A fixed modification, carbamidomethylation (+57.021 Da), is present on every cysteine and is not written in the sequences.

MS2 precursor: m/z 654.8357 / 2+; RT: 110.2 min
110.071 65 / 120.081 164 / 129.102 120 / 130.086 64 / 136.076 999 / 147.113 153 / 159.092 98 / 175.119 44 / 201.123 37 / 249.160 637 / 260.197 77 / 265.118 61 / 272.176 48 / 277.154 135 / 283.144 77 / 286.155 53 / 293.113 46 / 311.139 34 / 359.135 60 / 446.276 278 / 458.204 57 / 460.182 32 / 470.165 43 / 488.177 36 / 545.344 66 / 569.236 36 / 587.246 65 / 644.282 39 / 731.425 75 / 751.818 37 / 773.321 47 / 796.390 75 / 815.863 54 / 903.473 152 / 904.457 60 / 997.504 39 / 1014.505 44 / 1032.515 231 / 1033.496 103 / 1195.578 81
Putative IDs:
1) LYEGDWVWLK | 0.50
2) IYEGDWVWLK | 0.50
Observed mass: 1307.657 Da
Assigned peaks (best match):
* 136.076 = imm(Y)
* 249.160 = a2
* 446.276 = y3
* 1032.515 = y8
* 147.113 = y1
* 903.473 = y7
* 277.154 = b2
* 129.102 = y1-18
* 159.092 = imm(W)
* 1195.578 = y9
* 260.197 = y2
* 731.425 = y5
* 545.344 = y4
* 130.086 = y1-17
* 265.118 = int. YE-28
* 359.135 = int. GDW
* 458.204 = int. GDWV
* 286.155 = int. WV
* 293.113 = int. YE
* 1014.505 = y8-18
* 488.177 = int. EGDW

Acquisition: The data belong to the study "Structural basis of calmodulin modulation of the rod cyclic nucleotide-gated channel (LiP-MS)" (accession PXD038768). Species of origin: Bos taurus. Experimental condition: material: rod outer segment membranes. Proteolysis: trypsin. How were the spectra acquired? On Orbitrap Exploris 480, using HCD.